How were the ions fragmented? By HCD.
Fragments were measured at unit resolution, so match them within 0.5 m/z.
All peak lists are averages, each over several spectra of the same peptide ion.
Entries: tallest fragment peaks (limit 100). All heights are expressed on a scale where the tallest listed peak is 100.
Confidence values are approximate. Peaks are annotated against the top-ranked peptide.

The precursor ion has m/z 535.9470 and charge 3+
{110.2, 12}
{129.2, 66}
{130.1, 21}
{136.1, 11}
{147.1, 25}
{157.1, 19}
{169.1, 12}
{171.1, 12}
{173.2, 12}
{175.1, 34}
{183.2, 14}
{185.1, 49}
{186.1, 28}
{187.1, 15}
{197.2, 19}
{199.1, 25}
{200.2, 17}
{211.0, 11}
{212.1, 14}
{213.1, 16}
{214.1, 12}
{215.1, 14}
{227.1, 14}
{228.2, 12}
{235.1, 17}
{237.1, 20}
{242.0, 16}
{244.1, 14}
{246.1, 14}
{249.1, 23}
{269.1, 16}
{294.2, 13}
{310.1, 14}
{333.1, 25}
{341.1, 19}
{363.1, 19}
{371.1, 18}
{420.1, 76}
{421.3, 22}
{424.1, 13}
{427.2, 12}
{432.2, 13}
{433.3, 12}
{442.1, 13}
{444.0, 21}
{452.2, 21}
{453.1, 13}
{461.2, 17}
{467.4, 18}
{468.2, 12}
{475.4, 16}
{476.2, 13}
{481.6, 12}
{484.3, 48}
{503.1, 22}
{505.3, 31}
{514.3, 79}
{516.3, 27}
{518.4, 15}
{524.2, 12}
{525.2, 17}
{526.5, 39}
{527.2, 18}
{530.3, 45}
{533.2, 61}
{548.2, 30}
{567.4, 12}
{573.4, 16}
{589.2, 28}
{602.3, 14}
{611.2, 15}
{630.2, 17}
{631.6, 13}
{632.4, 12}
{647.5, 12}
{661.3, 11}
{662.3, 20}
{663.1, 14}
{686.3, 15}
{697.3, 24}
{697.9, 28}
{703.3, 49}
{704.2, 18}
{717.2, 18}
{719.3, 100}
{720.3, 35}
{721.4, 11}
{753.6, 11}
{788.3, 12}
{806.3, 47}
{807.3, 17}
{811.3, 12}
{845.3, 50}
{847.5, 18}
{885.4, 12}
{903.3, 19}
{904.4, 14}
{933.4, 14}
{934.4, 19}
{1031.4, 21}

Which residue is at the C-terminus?
That is arginine (R).

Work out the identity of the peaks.
y1-H2O at 157.1 | b3++ at 171.1 | y1 at 175.1 | b2-NH3 or y4++ at 211.0 | y2 at 246.1 | y3 at 333.1 | b3 at 341.1 | y4 at 420.1 | y4 isotope at 421.3 | y9++ at 452.2 | y5 at 533.2 | b5 at 589.2 | y6 at 662.3 | b6-NH3 at 686.3 | b6 at 703.3 | b6 isotope at 704.2 | y7 at 719.3 | y7 isotope at 720.3 | y8 at 806.3 | y8 isotope at 807.3 | y9 at 903.3

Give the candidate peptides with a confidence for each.
KVLTM[Oxidation]NPSGELSSAR, probability 99%

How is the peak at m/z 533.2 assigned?
The ion at m/z 533.2 is y5, corresponding to the last 5 residues (LSSAR), charge 1+.

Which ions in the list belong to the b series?
b3, b5 and b6.

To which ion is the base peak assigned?
The ion y7 gives the peak at m/z 719.3; it corresponds to the last 7 residues (GELSSAR), charge 1+.

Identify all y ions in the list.
y1, y2, y3, y4, y5, y6, y7, y8 and y9.